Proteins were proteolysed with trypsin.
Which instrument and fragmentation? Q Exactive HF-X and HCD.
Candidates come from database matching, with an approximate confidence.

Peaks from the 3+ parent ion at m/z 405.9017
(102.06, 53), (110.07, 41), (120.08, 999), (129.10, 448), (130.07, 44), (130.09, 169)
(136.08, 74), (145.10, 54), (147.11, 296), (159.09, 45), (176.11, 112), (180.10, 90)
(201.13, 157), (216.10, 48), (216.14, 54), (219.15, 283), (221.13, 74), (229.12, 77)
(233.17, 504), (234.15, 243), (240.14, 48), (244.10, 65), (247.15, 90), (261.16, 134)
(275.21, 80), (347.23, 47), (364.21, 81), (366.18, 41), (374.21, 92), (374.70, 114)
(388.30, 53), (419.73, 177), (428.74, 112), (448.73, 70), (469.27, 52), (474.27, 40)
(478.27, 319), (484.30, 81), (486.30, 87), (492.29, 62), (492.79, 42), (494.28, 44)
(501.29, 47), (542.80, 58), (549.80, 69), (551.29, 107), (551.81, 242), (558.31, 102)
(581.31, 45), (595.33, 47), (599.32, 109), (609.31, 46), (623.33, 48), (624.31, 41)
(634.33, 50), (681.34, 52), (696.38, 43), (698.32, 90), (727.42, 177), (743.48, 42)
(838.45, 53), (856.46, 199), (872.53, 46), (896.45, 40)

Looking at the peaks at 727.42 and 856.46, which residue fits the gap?
The gap is 129.04, which matches glutamate (E), residue mass 129.04.

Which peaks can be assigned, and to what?
147.11 → y1+ +K
234.15 → y2+ +S
347.23 → y3+ +I
599.32 → y5+ +DH
727.42 → y6+ +K
364.21 → y6++
856.46 → y7+ +E
428.74 → y7++
478.27 → y8++ +V
551.81 → y9++ +F
261.16 → b2+ +LF
129.10 → y1-H2O+
130.09 → y1-NH3+
216.14 → y2-H2O+
581.31 → y5-H2O+
838.45 → y7-H2O+
419.73 → y7-H2O++
469.27 → y8-H2O++
542.80 → y9-H2O++
233.17 → a2+
201.13 → int(IS)
219.15 → int(FV-CO)
229.12 → int(VE)
247.15 → int(FV)
366.18 → int(DHI)
494.28 → int(KDHI)
102.06 → imm. E
110.07 → imm. H
120.08 → imm. F

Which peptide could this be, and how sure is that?
LFVEKDHISK
Reliability: very strong

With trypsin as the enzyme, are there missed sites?
Uncut after K5; total 1.

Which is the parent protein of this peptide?
Ribonuclease J (rnj, A0A4R9CHE4, Carnobacterium divergens), residues 101 to 110.